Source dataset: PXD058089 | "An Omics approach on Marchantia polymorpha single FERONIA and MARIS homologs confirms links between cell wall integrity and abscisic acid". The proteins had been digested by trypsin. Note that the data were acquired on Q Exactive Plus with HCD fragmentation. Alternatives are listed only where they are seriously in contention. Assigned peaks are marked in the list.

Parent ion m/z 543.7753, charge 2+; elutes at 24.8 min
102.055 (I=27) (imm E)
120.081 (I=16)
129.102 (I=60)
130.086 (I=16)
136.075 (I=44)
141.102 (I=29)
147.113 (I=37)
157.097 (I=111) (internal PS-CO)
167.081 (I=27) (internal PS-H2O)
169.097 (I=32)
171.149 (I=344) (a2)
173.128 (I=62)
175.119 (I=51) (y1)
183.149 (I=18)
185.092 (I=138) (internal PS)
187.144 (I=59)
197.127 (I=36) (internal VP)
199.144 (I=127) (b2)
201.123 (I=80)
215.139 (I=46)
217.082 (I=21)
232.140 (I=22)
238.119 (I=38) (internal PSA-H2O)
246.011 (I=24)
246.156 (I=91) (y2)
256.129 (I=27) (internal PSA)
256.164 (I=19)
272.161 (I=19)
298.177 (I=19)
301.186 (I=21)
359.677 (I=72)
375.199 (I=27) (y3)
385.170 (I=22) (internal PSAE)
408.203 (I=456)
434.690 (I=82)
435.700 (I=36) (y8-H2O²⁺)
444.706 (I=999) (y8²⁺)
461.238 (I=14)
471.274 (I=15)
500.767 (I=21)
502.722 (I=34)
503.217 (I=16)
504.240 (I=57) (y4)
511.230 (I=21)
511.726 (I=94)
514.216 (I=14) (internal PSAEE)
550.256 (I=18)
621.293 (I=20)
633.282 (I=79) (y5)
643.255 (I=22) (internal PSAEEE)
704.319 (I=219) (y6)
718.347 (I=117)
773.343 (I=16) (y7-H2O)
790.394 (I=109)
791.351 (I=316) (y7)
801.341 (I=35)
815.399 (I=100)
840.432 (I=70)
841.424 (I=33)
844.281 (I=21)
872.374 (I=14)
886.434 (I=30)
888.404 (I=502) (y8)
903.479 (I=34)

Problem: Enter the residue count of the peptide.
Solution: 10 residues.

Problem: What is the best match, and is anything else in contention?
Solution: VVPSAEEEAR
Confidence in the match: 99%

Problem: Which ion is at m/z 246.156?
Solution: It is y2 at m/z 246.156: the last 2 residues (AR), charge 1+.